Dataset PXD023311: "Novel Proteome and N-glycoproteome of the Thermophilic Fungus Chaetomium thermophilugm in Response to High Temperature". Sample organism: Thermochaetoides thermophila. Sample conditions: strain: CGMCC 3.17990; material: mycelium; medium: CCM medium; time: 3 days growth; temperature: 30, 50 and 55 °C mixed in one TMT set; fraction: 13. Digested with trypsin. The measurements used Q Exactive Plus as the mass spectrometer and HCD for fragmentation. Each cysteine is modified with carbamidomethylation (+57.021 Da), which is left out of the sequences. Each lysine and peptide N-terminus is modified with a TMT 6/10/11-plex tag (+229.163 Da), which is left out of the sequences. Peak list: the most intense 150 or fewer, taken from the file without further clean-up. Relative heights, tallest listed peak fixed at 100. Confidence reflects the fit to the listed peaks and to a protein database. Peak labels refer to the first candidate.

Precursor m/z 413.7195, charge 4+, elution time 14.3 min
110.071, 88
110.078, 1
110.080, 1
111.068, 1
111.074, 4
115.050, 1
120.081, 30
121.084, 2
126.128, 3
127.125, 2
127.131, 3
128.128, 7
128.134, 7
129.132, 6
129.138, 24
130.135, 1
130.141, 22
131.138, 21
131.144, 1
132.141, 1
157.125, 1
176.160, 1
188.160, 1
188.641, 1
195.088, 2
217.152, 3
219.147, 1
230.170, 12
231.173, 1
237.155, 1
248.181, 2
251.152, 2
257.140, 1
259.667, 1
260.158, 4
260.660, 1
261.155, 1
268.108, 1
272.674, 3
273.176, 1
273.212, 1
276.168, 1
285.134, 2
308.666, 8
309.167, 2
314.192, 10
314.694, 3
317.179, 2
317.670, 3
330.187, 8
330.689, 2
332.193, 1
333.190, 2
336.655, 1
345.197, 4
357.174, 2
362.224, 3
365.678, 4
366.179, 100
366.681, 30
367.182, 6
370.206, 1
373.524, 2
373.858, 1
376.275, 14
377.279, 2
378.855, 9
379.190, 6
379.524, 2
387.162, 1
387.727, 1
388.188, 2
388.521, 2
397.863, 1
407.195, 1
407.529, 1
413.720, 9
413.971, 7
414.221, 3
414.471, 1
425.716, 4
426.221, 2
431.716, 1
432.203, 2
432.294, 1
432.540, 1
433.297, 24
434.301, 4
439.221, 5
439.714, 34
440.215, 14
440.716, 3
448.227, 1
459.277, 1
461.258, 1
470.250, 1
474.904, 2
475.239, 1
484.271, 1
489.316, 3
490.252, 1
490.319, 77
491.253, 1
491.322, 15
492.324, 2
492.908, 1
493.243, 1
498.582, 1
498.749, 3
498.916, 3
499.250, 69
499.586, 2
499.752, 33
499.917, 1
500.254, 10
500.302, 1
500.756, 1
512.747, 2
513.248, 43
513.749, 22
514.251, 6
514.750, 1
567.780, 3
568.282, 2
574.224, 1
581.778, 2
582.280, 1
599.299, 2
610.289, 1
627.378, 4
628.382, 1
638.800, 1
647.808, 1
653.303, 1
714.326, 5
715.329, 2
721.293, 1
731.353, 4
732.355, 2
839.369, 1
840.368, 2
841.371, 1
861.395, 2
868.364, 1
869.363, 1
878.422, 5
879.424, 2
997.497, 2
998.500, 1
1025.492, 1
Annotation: 376.275 = y1+; 188.641 = y1++; 433.297 = y2+; 217.152 = y2++; 490.319 = y3+; 627.378 = y4+; 314.192 = y4++; 387.727 = y5++; 461.258 = y6++; 345.197 = b1+; 251.152 = b2++; 308.666 = b3++; 731.353 = b4+; 366.179 = b4++; 878.422 = b5+; 439.714 = b5++; 1025.492 = b6+; 513.248 = b6++; 581.778 = b7++; 388.188 = b7+++; 610.289 = b8++; 407.195 = b8+++; 638.800 = b9++; 567.780 = y8-NH3++; 484.271 = b2-NH3+; 599.299 = b3-NH3+; 714.326 = b4-NH3+; 357.174 = b4-H2O++; 861.395 = b5-NH3+; 997.497 = a6+; 413.720 = p++++; 115.050 = internal GG; 195.088 = internal HG; 257.140 = internal FH-CO; 285.134 = internal FH; 387.162 = internal RDD; 432.203 = internal FFH; 110.071 = H immonium; 120.081 = F immonium; 230.170 = whole tag; 126.128 = reporter ion; 127.125 = reporter ion; 127.131 = reporter ion; 128.128 = reporter ion; 128.134 = reporter ion; 129.132 = reporter ion; 129.138 = reporter ion; 130.135 = reporter ion; 130.141 = reporter ion; 131.138 = reporter ion; 131.144 = reporter ion; 121.084 = F immonium iso1; 132.141 = reporter ion iso1; 231.173 = whole tag iso1; 309.167 = b3++ iso1; 314.694 = y4++ iso1; 366.681 = b4++ iso1; 367.182 = b4++ iso2; 377.279 = y1+ iso1; 388.521 = b7+++ iso1; 407.529 = b8+++ iso1; 413.971 = p++++ iso1; 414.221 = p++++ iso2; 414.471 = p++++ iso3; 434.301 = y2+ iso1; 440.215 = b5++ iso1; 440.716 = b5++ iso2; 491.322 = y3+ iso1; 492.324 = y3+ iso2; 513.749 = b6++ iso1; 514.251 = b6++ iso2; 514.750 = b6++ iso3; 568.282 = y8-NH3++ iso1; 582.280 = b7++ iso1; 628.382 = y4+ iso1; 715.329 = b4-NH3+ iso1; 732.355 = b4+ iso1; 879.424 = b5+ iso1; 998.500 = a6+ iso1
Plausible peptides:
#1 DRDDFFHGGK (prob. 99%)
Modifications: only the fixed ones
Elemental formula: C68[13C]8H112N18[15N]2O21
Theoretical neutral mass: 1650.8520 Da
Mass error: -1.9 ppm
Matched intensity: 76%
Backbone bonds with an ion: 9 of 9
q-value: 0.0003
Organism: Chaetomium thermophilum
Neutral mass: 1650.849 Da
Residues whose order the peaks leave open: none